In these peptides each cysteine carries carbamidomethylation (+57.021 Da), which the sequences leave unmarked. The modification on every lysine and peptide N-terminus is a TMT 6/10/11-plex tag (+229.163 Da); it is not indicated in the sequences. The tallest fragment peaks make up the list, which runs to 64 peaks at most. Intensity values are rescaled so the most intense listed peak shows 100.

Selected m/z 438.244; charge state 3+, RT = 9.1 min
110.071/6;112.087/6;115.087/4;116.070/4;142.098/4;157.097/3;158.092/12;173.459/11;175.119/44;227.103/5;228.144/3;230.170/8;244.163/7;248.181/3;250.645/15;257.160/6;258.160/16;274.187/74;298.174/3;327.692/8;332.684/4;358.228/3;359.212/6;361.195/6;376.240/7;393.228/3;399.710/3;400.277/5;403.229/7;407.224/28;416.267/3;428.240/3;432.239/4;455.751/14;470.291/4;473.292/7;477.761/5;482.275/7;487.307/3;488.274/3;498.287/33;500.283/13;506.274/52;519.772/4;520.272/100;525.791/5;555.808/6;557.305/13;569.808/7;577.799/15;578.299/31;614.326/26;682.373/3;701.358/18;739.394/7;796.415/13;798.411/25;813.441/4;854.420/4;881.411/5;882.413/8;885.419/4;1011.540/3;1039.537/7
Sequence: ERPSGGPEVR (99%)
Modified residues: only the fixed ones
Molecular formula: C52[13C]4H94N17[15N]O18
Theoretical neutral mass: 1311.7098 Da
Explained intensity: 69%
Backbone bonds with an ion: 9 of 9
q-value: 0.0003
Stretches of unproven order: none
Matched peaks: 112.087 imm R-NH3, 158.092 y(1)-NH3, 175.119 y(1), 227.103 PE internal, 230.170 cleaved tag, 250.645 y(4)++, 257.160 y(2)-NH3, 258.160 b(2)++, 274.187 y(2), 298.174 b(3)-NH3++, 359.212 b(1), 399.710 y(8)++, 403.229 y(3), 407.224 b(6)++, 432.239 p-H2O+++, 455.751 b(7)++, 477.761 y(9)++, 482.275 y(4)-H2O, 498.287 b(2)-NH3, 500.283 y(4), 520.272 b(8)++, 557.305 y(5), 569.808 b(9)++, 614.326 y(6), 682.373 b(4)-NH3, 701.358 y(7), 739.394 b(5)-NH3, 796.415 b(6)-NH3, 798.411 y(8), 813.441 b(6), 1011.540 a(8), 1039.537 b(8)

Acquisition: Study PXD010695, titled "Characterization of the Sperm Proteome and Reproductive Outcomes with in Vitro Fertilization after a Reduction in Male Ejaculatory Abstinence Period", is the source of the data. Species: Homo sapiens. Conditions of this sample: material: sperm from semen; clinical group: normal. The sample was digested using trypsin. Acquisition details: instrument Orbitrap Fusion, fragmentation HCD.